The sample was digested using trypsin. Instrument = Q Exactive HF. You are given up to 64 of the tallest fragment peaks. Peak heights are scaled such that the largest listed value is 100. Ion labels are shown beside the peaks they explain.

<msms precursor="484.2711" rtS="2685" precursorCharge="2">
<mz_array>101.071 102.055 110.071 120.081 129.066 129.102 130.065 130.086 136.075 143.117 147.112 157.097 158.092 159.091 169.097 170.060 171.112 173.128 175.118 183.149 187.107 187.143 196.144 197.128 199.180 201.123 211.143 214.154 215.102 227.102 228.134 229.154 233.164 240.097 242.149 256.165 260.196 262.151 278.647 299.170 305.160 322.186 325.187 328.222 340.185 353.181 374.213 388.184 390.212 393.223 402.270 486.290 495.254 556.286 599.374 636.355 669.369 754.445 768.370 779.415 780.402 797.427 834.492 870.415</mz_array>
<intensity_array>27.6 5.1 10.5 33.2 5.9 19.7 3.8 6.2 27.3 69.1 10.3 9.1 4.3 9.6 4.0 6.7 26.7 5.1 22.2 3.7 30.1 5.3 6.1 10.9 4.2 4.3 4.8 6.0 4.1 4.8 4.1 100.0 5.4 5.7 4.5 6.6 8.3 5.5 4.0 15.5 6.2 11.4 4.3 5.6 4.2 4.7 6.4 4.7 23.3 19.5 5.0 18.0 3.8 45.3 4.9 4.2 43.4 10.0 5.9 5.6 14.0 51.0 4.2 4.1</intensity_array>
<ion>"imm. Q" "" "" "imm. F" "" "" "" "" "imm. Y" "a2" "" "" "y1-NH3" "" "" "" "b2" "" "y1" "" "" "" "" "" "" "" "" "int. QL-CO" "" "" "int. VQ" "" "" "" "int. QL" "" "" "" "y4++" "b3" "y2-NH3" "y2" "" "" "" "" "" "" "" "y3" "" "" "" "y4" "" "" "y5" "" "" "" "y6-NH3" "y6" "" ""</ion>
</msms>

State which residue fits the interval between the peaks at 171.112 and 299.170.
A gap of 128.058 fits glutamine (Q), residue mass 128.059.

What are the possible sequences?
AVQLYAFR
Probability correct: 0.99
Could also be: none close

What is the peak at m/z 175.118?
m/z 175.118 = y1; the last residue (R), charge 1+.